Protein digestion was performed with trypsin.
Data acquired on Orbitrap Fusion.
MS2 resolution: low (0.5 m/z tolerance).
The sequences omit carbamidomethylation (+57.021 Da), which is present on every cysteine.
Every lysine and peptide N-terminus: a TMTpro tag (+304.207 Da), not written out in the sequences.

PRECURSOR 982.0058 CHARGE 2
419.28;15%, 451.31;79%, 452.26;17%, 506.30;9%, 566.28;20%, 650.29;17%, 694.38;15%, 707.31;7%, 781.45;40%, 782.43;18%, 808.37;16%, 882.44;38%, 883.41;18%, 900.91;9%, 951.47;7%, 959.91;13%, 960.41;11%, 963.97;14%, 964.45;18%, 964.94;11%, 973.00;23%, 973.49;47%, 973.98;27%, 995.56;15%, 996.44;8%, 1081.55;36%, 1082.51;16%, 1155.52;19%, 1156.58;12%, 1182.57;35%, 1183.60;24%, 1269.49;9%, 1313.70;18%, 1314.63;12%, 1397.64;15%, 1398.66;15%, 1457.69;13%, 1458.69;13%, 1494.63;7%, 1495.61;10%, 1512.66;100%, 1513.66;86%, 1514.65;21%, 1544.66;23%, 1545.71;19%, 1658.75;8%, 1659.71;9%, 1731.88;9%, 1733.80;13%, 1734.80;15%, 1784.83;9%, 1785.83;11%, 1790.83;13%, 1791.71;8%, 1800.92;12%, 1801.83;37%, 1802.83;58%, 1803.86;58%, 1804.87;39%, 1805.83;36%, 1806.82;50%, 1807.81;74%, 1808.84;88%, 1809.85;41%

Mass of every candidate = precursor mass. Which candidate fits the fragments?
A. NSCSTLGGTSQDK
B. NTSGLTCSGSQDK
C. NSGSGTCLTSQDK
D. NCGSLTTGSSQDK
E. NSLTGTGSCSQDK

NSGSGTCLTSQDK, labeled C. In terms of matched b and y ions, the counts are 15 for A, 11 for B, 20 for C, 10 for D and 12 for E.

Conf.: 0.99
Peaks accounted for:
419.28 → b1
451.31 → y1
452.26 → y1 M+1
506.30 → b2
566.28 → y2
650.29 → b4
694.38 → y3
707.31 → b5
781.45 → y4
782.43 → y4 M+1
808.37 → b6
882.44 → y5
883.41 → y5 M+1
951.47 → b7-NH3
973.00 → precursor-H2O++
995.56 → y6
996.44 → y6 M+1
1081.55 → b8
1082.51 → b8 M+1
1155.52 → y7
1156.58 → y7 M+1
1182.57 → b9
1183.60 → b9 M+1
1269.49 → b10
1313.70 → y9
1314.63 → y9 M+1
1397.64 → b11
1398.66 → b11 M+1
1457.69 → y11
1458.69 → y11 M+1
1494.63 → b12-H2O
1495.61 → b12-NH3
1512.66 → b12
1513.66 → b12 M+1
1544.66 → y12
1545.71 → y12 M+1